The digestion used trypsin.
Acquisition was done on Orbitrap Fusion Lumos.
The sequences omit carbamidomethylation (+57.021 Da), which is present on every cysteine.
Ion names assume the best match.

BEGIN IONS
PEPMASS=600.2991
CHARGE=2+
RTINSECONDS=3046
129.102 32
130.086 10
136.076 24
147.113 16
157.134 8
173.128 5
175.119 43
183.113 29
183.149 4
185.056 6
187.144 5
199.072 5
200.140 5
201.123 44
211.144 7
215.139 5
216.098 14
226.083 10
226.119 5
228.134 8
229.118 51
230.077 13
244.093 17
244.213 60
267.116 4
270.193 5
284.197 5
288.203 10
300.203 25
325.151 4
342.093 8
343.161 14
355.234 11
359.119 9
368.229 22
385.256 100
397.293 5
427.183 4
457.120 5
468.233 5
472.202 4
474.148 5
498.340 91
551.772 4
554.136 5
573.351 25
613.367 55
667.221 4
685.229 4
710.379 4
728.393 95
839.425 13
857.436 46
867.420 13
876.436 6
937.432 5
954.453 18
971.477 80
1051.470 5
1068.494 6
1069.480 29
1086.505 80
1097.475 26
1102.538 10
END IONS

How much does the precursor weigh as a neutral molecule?
(m/z − 1.00728) × 2 = 1198.584 Da.

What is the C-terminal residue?
The residue is arginine (R).

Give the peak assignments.
y1 (175.119), int(LP-CO) (183.149), a2 (201.123), int(LP) (211.144), int(NE-CO) (216.098), int(NE-H2O) (226.083), b2 (229.118), int(DN) (230.077), int(NE) (244.093), y2-H2O (270.193), y2 (288.203), b3-H2O (325.151), b3 (343.161), int(DNE) (359.119), y3-NH3 (368.229), y3 (385.256), b4 (472.202), int(DNED) (474.148), y4 (498.340), y5 (613.367), b6-NH3 (685.229), y6-H2O (710.379), y6 (728.393), y7-H2O (839.425), y7 (857.436), y8-NH3 (954.453), y8 (971.477), y9-H2O (1068.494), y9-NH3 (1069.480), y9 (1086.505)

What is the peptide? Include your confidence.
LDNEDDLPLR
Confidence: high, 99%

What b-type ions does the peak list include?
b2, b3 and b4.